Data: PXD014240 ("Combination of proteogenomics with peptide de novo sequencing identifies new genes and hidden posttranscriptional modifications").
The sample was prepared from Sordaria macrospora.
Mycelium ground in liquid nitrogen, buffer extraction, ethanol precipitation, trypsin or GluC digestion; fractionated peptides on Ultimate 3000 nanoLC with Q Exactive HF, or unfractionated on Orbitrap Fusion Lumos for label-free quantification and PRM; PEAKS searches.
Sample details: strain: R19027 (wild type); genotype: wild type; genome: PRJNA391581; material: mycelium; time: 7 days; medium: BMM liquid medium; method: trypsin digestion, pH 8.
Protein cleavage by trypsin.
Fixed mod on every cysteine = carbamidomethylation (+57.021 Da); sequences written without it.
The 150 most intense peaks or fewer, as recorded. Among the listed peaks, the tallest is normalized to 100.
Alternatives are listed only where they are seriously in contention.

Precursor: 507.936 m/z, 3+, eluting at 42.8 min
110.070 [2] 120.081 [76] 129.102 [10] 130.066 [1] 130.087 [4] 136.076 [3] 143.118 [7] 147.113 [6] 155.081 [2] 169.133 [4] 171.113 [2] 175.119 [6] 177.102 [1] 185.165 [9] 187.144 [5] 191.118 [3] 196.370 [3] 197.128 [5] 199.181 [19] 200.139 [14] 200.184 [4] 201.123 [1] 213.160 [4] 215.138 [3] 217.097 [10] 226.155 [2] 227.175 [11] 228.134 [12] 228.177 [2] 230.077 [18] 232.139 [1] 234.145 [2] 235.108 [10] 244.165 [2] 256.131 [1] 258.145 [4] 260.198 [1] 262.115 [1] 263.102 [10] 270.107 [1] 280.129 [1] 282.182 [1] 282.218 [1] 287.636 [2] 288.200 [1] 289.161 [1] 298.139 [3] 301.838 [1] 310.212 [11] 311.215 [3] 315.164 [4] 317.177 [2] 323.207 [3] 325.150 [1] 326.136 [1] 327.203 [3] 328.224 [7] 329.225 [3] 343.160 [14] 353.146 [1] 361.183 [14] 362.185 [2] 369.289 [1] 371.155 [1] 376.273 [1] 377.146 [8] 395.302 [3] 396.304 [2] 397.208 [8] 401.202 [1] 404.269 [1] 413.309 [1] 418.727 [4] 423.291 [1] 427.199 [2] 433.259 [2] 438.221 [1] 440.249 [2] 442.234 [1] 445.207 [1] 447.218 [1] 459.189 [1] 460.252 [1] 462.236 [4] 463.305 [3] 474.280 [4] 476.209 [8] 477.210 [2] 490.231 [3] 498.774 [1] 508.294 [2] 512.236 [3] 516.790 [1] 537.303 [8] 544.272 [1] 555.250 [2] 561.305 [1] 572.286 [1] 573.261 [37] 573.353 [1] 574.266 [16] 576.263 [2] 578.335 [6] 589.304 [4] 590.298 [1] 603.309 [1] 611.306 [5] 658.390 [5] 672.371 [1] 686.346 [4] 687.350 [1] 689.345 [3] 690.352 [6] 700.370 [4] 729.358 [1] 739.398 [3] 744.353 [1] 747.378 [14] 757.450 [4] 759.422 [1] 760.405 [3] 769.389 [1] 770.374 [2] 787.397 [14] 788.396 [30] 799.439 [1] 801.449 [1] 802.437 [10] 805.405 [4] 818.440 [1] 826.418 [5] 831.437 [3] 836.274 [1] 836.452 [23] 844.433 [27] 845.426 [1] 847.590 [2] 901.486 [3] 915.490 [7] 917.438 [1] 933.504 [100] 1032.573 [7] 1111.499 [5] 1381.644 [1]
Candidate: FDNIVPPKVDYSK 0.99
Monoisotopic mass: 1520.7875 Da | Share of listed intensity explained: 44% | Cleavages seen: 11 of 12 | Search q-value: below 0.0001 | Species: Sordaria macrospora | Residues the ladder does not order: F1-D2
Peaks accounted for:
m/z 120.08: Imm-F
m/z 129.10: y1-H2O
m/z 130.09: y1-NH3
m/z 136.08: Imm-Y
m/z 147.11: y1
m/z 234.15: y2
m/z 235.11: a2
m/z 263.10: b2
m/z 310.21: IVP internal
m/z 311.22: IVP internal isotope
m/z 323.21: PPK internal
m/z 327.20: NIV internal
m/z 343.16: DNI internal
m/z 377.15: b3
m/z 397.21: y3
m/z 418.73: y7 2+
m/z 440.25: PKVD internal
m/z 462.24: a4
m/z 490.23: b4
m/z 512.24: y4
m/z 516.79: y9 2+
m/z 537.30: PPKVD internal
m/z 561.31: a5
m/z 589.30: b5
m/z 611.31: y5
m/z 686.35: b6
m/z 687.35: b6 isotope
m/z 700.37: PPKVDY internal
m/z 739.40: y6
m/z 818.44: y7-H2O
m/z 836.45: y7
m/z 915.49: y8-H2O
m/z 933.50: y8
m/z 1032.57: y9